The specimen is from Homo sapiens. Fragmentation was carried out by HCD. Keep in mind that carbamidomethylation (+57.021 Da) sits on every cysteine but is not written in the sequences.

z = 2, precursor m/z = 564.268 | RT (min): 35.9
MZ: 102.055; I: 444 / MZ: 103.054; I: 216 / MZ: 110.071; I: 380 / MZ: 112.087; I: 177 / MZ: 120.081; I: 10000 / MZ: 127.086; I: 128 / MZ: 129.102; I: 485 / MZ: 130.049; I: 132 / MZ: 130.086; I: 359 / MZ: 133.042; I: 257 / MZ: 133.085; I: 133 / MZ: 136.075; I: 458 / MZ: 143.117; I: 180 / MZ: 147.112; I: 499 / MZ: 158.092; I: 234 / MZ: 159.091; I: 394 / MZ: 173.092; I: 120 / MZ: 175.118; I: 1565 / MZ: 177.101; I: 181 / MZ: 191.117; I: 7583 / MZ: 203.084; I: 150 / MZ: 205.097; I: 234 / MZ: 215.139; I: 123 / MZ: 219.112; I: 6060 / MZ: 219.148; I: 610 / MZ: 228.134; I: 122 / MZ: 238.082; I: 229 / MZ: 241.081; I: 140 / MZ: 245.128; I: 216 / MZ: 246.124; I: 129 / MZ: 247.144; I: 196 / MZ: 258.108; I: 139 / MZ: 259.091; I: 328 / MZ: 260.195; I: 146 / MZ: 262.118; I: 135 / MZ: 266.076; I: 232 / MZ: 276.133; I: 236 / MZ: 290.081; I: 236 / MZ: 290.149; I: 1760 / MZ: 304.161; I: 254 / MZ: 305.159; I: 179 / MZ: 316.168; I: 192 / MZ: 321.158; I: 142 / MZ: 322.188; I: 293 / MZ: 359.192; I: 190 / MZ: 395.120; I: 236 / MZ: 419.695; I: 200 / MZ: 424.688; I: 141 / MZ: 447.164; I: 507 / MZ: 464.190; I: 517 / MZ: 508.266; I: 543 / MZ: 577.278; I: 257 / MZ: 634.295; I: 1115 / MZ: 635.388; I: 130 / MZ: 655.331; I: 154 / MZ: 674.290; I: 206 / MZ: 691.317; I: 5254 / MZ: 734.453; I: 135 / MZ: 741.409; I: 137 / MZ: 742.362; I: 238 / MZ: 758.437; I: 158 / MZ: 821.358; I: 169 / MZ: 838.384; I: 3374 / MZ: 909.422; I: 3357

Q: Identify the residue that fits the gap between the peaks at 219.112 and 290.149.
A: Measured gap 71.037 versus residue mass 71.037: a match to alanine (A).

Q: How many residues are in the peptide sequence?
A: Number of residues: 10.

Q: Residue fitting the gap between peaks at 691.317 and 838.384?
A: The gap equals 147.067 and corresponds to phenylalanine (F), which has a residue mass of 147.068.

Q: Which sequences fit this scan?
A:
1) AFAFGGLCER: 0.99

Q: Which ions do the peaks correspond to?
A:
120.081	imm(F)
191.117	a2
219.112	b2
691.317	y6
838.384	y7
909.422	y8
290.149	b3
175.118	y1
634.295	y5
464.190	y3
447.164	y3-NH3
102.055	imm(E)
133.042	imm(C(cam))
577.278	y4
304.161	y2
276.133	internal AFG
290.081	internal CE
158.092	y1-NH3
205.097	internal FG
674.290	y6-NH3
419.695	y7++
177.101	internal FG-CO
112.087	imm(R-NH3)
821.358	y7-NH3
262.118	internal FGG
228.134	internal GGL